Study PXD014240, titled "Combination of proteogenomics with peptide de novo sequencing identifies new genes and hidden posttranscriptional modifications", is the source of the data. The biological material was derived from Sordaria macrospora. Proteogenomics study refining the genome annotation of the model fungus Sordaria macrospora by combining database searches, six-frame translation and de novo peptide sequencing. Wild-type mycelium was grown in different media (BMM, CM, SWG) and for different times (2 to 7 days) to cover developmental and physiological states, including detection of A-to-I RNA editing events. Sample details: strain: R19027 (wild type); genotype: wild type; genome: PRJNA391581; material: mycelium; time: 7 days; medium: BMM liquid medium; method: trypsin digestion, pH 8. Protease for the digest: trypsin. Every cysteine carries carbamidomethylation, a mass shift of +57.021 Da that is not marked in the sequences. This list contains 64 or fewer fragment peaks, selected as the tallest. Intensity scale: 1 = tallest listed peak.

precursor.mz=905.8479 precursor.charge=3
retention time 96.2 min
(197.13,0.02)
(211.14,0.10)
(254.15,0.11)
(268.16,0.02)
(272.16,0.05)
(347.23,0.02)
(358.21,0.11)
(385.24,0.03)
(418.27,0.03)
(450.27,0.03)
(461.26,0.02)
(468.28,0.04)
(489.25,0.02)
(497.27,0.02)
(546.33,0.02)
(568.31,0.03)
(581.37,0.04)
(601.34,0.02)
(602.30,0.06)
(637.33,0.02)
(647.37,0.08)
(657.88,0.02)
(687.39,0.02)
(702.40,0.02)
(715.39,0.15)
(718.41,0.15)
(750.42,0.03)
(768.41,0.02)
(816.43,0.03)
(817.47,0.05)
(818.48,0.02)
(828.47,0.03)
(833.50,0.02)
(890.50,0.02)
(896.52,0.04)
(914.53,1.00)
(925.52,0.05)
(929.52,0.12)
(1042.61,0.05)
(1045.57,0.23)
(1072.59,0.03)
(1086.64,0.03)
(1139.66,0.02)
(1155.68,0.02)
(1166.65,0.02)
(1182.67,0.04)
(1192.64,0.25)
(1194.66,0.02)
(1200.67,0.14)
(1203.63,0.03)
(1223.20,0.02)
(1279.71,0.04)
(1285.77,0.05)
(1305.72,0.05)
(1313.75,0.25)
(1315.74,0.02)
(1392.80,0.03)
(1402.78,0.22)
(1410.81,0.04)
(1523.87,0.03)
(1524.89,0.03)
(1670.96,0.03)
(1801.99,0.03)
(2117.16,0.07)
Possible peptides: {"ASILTLPHGPVNLPIFMPVATQASLK": 0.99}
Elemental formula: C126H207N31O33S | Intensity explained: 79% | Backbone bonds with an ion: 18 of 25 | From protein: Queuine tRNA-ribosyltransferase catalytic subunit 1 (SMACR_07372, A0A8S8ZNP6) | Location: 32-57 | Neutral mass: 2714.522 Da | Order not shown by the fragments: A1-I3, T5-L6, P7-H8, P10-V11, S24-K26
Ion assignments:
m/z 347.23: y3
m/z 418.27: y4
m/z 546.33: y5
m/z 647.37: y6
m/z 718.41: y7
m/z 817.47: y8
m/z 914.53: y9
m/z 1045.57: y10
m/z 1192.64: y11
m/z 1305.72: y12
m/z 1402.78: y13
m/z 2117.16: y20
m/z 272.16: b3
m/z 385.24: b4
m/z 833.50: b8
m/z 890.50: b9
m/z 1086.64: b11
m/z 1200.67: b12
m/z 1313.75: b13
m/z 1410.81: b14
m/z 1670.96: b16
m/z 1801.99: b17
m/z 896.52: y9-H2O
m/z 254.15: b3-H2O
m/z 468.28: b5-H2O
m/z 581.37: b6-H2O
m/z 1182.67: b12-H2O
m/z 1392.80: b14-H2O
m/z 1285.77: a13
m/z 197.13: int PV
m/z 211.14: int LP
m/z 268.16: int PVA
m/z 358.21: int PIF
m/z 489.25: int PIFM
m/z 497.27: int PVATQ
m/z 568.31: int PVATQA
m/z 602.30: int PHGPVN